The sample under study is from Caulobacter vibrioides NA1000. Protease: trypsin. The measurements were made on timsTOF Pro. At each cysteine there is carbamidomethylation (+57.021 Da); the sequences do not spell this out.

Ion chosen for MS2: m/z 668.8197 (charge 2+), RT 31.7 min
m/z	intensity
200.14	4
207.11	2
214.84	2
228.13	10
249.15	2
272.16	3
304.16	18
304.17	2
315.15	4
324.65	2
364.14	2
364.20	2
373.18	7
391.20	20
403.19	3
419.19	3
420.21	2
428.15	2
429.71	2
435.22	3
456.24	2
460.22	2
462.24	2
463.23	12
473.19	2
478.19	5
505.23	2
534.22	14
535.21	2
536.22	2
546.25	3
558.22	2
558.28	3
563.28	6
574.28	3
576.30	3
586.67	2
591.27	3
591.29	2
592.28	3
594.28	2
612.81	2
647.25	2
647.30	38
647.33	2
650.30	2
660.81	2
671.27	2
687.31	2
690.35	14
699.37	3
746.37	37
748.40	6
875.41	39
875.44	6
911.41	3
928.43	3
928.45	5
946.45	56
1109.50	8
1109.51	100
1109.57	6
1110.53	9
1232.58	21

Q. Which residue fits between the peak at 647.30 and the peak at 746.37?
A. The spacing of 99.07 matches valine (V), whose residue mass is 99.07.

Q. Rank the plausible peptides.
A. NIYAQ(deam)VIDDER
Estimated confidence: confident, 99%

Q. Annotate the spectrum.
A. y2 at 304.16 | y3 at 419.19 | y4 at 534.22 | y5 at 647.30 | y6 at 746.37 | y7 at 875.41 | y8 at 946.45 | y9 at 1109.51 | b2 at 228.13 | b3 at 391.20 | b4 at 462.24 | b5 at 591.27 | b6 at 690.35 | y5-H2O++ at 315.15 | y8-H2O at 928.43 | y9-H2O++ at 546.25 | b3-H2O at 373.18 | a2 at 200.14 | a5 at 563.28 | internal IDDE at 473.19

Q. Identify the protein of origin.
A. Large ribosomal subunit protein uL18 (rplR, B8H4F0), residues 38 to 48.

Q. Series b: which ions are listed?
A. b2, b3, b4, b5 and b6.

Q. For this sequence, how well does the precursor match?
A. Theoretical m/z = 668.8226, thus error = -4.3 ppm.

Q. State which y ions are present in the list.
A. y2, y3, y4, y5, y6, y7, y8 and y9.